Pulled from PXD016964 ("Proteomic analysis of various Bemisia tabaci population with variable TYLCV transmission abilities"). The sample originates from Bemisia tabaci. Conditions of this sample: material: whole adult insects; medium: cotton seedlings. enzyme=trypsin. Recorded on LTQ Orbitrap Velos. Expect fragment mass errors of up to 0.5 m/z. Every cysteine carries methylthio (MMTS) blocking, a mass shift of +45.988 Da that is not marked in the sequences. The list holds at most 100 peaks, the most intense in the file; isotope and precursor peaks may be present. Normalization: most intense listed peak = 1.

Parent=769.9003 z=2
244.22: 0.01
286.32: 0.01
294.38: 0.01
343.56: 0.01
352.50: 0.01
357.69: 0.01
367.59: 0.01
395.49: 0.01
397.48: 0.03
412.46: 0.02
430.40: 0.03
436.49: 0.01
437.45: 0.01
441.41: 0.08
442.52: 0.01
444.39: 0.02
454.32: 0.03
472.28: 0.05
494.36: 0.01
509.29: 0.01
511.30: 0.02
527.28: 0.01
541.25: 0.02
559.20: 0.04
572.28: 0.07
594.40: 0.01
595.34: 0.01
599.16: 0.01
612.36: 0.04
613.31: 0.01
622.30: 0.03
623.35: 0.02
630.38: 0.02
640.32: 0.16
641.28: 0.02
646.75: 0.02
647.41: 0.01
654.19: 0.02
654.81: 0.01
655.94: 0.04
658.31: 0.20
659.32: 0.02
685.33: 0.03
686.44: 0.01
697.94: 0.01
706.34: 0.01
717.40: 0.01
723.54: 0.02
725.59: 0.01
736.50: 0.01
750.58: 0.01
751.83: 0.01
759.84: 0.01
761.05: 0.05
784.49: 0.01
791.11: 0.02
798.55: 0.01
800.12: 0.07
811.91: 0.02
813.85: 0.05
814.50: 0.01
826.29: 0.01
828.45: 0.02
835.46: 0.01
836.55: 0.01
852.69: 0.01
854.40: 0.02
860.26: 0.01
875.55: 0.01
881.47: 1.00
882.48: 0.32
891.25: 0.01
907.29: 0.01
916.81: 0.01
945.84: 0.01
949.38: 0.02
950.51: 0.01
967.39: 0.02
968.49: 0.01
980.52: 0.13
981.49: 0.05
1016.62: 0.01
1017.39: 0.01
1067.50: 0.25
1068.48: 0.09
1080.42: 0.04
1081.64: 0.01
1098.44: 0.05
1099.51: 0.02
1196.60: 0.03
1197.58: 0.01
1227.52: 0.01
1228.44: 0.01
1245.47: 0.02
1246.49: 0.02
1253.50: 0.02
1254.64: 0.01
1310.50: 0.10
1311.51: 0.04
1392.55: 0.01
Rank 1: DIGGESVPVLMFFK (prob. 0.99)
PTMs: none
Calculated mass: 1537.7851 Da
Precursor error: +0.6 ppm
Intensity explained: 72%
Bonds covered: 9 of 13
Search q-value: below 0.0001
Taxon: Bemisia tabaci
Measured neutral mass: 1537.786 Da
Residues whose order the peaks leave open: D1-I2, P8-V9, F12-K14
Fragment matches: 472.28 is b5; 559.20 is b6; 572.28 is y4; 640.32 is b7-18; 641.28 is b7-18 M+1; 655.94 is y12^2+; 658.31 is b7; 659.32 is b7 M+1; 685.33 is y5; 686.44 is y5 M+1; 761.05 is precursor-18^2+; 881.47 is y7; 882.48 is y7 M+1; 967.39 is b10; 968.49 is b10 M+1; 980.52 is y8; 981.49 is y8 M+1; 1067.50 is y9; 1068.48 is y9 M+1; 1080.42 is b11-18; 1098.44 is b11; 1099.51 is b11 M+1; 1196.60 is y10; 1197.58 is y10 M+1; 1253.50 is y11; 1254.64 is y11 M+1; 1310.50 is y12; 1311.51 is y12 M+1